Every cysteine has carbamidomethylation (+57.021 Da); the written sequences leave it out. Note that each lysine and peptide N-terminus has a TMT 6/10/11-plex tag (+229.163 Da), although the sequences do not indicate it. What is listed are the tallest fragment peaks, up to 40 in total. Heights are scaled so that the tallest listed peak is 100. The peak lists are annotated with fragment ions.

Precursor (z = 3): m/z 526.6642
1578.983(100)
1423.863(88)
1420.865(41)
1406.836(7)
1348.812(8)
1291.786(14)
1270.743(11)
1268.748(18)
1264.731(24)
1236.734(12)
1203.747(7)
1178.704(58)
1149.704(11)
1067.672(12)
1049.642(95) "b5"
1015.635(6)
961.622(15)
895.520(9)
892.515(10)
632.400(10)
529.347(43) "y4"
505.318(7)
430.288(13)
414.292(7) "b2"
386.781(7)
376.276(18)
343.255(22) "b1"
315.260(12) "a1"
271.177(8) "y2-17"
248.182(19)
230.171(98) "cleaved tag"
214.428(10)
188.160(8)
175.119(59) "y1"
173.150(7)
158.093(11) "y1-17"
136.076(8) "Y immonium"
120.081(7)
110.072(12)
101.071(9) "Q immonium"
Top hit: LAKYN(+0.98)QLLR - 98%
Formula: C67[13C]8H126N16[15N]2O18; Calculated mass: 1576.9707 Da; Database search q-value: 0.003; Observed mass: 1576.971 Da; Order not fixed by the main ion series: K3-N5, Q6-L8

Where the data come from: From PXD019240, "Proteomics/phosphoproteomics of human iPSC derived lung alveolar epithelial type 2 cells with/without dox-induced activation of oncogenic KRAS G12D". The sample analysed here came from Homo sapiens. The digestion used trypsin. Recorded on Q Exactive HF-X. Fragments with a clear isotope pattern were recalculated as singly charged ions.